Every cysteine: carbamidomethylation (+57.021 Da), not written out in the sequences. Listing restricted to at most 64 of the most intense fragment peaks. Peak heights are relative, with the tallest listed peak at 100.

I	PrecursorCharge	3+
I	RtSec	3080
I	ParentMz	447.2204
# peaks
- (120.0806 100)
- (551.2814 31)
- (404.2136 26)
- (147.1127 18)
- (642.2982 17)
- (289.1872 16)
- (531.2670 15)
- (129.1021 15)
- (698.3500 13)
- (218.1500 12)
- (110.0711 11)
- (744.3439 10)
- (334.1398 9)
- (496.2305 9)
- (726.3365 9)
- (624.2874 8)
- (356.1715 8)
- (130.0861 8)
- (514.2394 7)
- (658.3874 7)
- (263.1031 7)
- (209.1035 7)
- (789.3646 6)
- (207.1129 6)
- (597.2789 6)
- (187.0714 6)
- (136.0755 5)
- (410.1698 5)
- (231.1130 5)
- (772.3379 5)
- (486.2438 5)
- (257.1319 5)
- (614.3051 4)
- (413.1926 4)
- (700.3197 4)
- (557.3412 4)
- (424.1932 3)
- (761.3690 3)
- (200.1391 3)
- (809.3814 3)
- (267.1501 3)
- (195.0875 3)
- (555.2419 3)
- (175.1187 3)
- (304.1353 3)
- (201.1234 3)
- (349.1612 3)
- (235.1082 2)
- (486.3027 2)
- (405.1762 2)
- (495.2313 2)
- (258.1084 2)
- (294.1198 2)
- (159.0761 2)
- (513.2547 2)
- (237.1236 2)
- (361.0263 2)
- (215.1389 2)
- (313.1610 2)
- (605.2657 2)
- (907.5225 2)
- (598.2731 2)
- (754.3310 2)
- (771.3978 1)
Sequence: FAHGTQFFDAAK, 0.99
Elemental formula: C63H86N16O17
Calculated monoisotopic mass: 1338.6357 Da
Mass error: +2.7 ppm
Matched intensity: 77%
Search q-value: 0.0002
Observed mass: 1338.639 Da
Order taken from the database: F1-H3
Peak identities: 110.0711 -> Imm-H, 120.0806 -> Imm-F, 129.1021 -> y1-H2O, 130.0861 -> y1-NH3, 147.1127 -> y1, 159.0761 -> GT internal, 187.0714 -> DA internal, 195.0875 -> HG internal, 200.1391 -> y2-H2O, 201.1234 -> y2-NH3, 209.1035 -> AH internal, 218.1500 -> y2, 235.1082 -> FD-CO internal, 258.1084 -> DAA internal, 263.1031 -> FD internal, 289.1872 -> y3, 334.1398 -> FDA internal, 356.1715 -> b3, 404.2136 -> y4, 405.1762 -> FDAA internal, 410.1698 -> FFD internal, 413.1926 -> b4, 424.1932 -> HGTQ internal, 486.2438 -> a5, 496.2305 -> b5-H2O, 514.2394 -> b5, 551.2814 -> y5, 614.3051 -> a6, 624.2874 -> b6-H2O, 642.2982 -> b6, 698.3500 -> y6, 761.3690 -> a7, 772.3379 -> b7-NH3, 789.3646 -> b7, 809.3814 -> y7-NH3

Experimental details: Digest: trypsin. Run on Orbitrap Exploris 480.